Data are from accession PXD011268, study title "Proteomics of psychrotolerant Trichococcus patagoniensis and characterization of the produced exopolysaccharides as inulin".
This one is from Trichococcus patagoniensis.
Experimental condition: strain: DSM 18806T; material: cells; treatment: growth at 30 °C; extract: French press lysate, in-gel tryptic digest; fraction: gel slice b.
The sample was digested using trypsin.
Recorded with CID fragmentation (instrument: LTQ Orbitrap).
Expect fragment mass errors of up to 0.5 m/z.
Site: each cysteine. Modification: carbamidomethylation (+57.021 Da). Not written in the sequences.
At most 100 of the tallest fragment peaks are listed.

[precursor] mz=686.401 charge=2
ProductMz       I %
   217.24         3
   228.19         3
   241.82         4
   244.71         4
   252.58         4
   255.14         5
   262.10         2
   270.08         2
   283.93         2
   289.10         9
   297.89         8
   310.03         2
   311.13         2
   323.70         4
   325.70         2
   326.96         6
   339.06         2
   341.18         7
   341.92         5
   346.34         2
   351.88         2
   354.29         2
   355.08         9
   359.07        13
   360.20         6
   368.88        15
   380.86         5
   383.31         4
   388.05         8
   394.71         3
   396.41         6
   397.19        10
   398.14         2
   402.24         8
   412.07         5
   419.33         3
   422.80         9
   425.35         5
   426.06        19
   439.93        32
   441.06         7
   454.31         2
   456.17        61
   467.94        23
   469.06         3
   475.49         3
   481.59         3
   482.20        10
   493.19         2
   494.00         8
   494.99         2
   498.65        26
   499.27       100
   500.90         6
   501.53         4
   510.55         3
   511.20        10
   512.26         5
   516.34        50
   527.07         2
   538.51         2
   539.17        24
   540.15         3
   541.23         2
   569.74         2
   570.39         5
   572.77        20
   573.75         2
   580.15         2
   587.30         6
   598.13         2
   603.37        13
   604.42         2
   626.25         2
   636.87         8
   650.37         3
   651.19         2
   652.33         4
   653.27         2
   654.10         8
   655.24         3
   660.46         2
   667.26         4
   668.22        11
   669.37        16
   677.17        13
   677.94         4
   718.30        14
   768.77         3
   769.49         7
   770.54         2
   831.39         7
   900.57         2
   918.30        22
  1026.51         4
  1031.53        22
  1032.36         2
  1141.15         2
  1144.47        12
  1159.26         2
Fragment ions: 603.37 [y5]; 718.30 [y6 +D]; 831.39 [y7 +I]; 918.30 [y8 +S]; 1031.53 [y9 +L]; 516.34 [y9++]; 1144.47 [y10 +I]; 572.77 [y10++]; 228.19 [b2 +VK]; 341.18 [b3 +I]; 454.31 [b4 +L]; 769.49 [b7 +SID]; 1026.51 [b9 +KE]; 677.17 [precursor-H2O++]; 604.42 [y5 isotope]; 770.54 [b7 isotope]; 1032.36 [y9 isotope]
Candidate: VKILSIDKENGR
Confidence in the match: firm
Modifications: none | Theoretical neutral mass: 1370.7882 Da | Bond coverage: 7 of 11 | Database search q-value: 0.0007 | Source protein: SSU ribosomal protein S1P (C8U37_10772, A0A2T5ILJ9) | Residues: 262-273 | Organism: Trichococcus patagoniensis | Measured neutral mass: 1370.787 Da